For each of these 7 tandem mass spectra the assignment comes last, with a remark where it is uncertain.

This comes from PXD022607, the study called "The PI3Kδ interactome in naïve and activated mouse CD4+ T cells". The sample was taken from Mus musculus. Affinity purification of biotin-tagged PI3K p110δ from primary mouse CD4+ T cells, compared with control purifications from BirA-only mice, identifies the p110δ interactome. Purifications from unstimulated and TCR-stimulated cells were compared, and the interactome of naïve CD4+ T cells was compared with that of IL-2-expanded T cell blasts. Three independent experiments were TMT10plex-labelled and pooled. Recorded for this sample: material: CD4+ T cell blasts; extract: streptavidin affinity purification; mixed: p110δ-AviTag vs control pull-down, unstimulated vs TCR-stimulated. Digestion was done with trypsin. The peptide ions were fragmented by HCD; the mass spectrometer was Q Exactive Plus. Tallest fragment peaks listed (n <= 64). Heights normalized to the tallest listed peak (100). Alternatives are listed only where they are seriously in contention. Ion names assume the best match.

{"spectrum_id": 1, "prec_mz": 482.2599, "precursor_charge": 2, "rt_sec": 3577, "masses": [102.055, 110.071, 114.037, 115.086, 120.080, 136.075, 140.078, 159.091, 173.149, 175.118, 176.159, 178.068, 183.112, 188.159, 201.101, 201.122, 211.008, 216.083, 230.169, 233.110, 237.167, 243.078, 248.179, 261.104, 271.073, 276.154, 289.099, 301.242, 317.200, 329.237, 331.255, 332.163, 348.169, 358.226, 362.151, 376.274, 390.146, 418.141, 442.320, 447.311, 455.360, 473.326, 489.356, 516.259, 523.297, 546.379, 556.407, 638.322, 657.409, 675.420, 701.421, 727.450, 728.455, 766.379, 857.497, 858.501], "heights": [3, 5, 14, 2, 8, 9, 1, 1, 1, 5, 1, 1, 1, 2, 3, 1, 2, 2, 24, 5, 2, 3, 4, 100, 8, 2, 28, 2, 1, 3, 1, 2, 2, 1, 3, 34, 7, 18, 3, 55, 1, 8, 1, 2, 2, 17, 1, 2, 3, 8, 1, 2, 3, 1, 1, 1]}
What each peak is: -
Candidates: no peptide assigned

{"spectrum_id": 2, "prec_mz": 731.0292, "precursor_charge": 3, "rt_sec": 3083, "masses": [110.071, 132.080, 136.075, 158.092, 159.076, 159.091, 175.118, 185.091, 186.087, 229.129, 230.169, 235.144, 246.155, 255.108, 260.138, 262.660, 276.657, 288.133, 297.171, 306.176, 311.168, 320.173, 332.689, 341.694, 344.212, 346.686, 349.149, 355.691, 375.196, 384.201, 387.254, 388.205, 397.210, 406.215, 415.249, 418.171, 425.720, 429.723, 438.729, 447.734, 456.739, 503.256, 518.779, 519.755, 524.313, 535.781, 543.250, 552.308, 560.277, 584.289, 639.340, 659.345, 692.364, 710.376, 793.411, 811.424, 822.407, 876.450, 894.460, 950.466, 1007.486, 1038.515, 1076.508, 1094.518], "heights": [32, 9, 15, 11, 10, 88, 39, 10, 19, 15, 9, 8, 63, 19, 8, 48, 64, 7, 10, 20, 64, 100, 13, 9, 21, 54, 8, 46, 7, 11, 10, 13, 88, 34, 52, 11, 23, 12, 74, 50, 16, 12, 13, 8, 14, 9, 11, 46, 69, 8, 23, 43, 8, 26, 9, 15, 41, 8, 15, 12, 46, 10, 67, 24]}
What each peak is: -
Candidates: unassigned

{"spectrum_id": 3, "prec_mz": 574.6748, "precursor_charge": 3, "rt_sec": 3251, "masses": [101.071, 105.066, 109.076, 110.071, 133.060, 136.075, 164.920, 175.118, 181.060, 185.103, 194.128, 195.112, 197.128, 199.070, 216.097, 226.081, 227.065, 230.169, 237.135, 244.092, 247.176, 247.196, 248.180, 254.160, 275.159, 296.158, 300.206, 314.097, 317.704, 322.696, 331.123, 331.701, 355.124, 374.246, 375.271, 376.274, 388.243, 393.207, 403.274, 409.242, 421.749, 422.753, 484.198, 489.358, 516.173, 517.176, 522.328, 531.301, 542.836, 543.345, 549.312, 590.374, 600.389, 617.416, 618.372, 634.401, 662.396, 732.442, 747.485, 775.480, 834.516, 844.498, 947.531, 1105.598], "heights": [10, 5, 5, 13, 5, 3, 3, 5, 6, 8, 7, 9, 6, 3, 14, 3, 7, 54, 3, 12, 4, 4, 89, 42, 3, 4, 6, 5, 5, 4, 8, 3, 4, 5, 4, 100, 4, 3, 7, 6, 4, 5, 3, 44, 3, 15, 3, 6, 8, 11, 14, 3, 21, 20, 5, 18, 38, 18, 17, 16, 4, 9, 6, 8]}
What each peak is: immonium Q (101.071), intact tag (230.169), y_1 (376.274), y_5-18^2 (421.749), b_3-18^2 (422.753), y_2 (489.358), y_3-17 (600.389), y_3 (617.416), a_3 (834.516), b_3-18 (844.498), b_5 (1105.598)
Candidates: {"[+229.1629]-QK[+229.1629]M[+15.9949]DQQIK[+229.1629]": 0.30}

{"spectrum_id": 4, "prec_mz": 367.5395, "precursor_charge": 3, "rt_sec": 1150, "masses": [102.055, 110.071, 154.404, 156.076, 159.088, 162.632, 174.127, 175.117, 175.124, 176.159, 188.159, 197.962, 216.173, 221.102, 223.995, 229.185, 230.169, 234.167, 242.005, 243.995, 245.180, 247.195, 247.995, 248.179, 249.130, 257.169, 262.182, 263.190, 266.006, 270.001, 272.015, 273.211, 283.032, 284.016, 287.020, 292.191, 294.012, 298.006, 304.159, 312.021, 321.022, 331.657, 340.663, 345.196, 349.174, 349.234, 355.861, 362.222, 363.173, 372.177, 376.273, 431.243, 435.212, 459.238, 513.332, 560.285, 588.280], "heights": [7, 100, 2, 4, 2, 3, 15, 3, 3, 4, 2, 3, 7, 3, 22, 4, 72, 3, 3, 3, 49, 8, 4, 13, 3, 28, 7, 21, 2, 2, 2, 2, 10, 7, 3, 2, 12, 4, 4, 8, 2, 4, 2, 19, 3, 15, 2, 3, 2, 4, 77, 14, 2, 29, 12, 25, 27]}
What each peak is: -
Candidates: no confident match

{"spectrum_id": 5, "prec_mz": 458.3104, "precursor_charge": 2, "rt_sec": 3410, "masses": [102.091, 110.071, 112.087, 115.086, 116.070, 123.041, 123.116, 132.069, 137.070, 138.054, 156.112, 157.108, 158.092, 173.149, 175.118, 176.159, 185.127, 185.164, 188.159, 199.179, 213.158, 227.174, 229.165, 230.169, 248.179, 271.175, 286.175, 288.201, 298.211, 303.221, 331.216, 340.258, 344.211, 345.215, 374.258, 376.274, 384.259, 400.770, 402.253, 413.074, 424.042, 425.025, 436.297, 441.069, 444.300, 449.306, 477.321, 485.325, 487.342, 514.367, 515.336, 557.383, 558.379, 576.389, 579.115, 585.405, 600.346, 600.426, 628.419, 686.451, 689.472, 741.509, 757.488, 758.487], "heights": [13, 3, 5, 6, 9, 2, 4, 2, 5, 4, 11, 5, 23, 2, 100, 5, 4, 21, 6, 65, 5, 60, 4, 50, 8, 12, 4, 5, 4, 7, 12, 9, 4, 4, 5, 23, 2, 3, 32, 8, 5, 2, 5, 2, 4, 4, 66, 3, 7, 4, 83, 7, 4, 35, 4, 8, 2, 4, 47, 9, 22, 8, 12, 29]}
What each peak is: -
Candidates: no peptide assigned

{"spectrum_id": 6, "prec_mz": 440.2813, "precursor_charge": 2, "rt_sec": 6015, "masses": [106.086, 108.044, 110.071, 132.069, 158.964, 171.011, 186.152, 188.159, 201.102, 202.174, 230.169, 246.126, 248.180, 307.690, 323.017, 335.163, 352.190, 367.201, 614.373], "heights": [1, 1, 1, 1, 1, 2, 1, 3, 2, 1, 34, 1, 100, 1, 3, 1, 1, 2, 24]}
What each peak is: -
Candidates: no confident match

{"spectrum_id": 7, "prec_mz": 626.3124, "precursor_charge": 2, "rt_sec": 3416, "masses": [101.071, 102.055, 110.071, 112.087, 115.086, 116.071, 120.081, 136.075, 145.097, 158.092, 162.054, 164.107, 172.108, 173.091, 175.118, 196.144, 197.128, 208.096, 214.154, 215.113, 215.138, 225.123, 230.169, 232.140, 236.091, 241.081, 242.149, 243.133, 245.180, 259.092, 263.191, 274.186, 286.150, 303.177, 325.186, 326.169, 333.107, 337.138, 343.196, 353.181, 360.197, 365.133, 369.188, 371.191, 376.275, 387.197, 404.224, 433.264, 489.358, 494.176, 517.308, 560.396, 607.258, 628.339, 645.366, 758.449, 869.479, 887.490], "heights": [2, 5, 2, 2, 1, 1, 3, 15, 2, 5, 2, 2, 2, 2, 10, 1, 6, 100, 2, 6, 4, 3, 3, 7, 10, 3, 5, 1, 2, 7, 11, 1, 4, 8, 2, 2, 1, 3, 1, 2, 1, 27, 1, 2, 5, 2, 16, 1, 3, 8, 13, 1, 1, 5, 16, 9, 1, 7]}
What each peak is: -
Candidates: unidentified